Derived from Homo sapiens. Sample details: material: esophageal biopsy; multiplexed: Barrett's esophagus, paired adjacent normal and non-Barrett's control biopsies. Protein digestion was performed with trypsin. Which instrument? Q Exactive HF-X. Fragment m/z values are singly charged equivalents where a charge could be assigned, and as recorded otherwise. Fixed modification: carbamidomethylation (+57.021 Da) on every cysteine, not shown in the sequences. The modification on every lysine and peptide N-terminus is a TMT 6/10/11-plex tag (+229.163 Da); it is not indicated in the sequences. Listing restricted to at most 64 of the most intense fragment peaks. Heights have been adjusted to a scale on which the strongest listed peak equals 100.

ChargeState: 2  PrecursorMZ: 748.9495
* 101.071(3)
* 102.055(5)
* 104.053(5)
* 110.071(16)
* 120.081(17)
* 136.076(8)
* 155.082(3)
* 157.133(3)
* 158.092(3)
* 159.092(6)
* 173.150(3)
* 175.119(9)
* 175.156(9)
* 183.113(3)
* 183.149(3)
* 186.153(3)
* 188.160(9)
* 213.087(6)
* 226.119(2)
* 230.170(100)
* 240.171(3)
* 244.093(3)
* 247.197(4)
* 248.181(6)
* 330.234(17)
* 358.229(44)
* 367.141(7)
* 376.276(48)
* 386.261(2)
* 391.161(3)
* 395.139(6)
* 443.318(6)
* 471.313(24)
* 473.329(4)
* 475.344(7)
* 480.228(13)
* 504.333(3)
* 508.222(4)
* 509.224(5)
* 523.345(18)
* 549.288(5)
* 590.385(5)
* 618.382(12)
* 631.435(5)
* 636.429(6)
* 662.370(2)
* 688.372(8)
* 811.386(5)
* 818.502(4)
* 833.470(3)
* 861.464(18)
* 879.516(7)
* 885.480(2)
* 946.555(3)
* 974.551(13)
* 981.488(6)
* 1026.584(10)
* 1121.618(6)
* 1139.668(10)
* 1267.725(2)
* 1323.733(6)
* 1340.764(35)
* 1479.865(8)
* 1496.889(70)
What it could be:
* QLFENLFK, confident
Modifications: only the fixed ones; Chemical formula: C66[13C]8H115N13[15N]2O17; Precursor error: +2.7 ppm; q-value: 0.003; Source protein: AFG1-like ATPase (AFG1L, Q8WV93); Protein positions: 228-235; Order taken from the database: E4-N5
Fragment assignments: 101.071 = immonium Q | 102.055 = immonium E | 120.081 = immonium F | 230.170 = intact tag | 330.234 = a1 | 358.229 = b1 | 376.276 = y1 | 391.161 = internal FEN | 443.318 = a2 | 471.313 = b2 | 523.345 = y2 | 590.385 = a3 | 618.382 = b3 | 636.429 = y3 | 833.470 = a5 | 861.464 = b5 | 879.516 = y5 | 946.555 = a6 | 974.551 = b6 | 1026.584 = y6 | 1121.618 = b7 | 1139.668 = y7 | 1496.889 = parent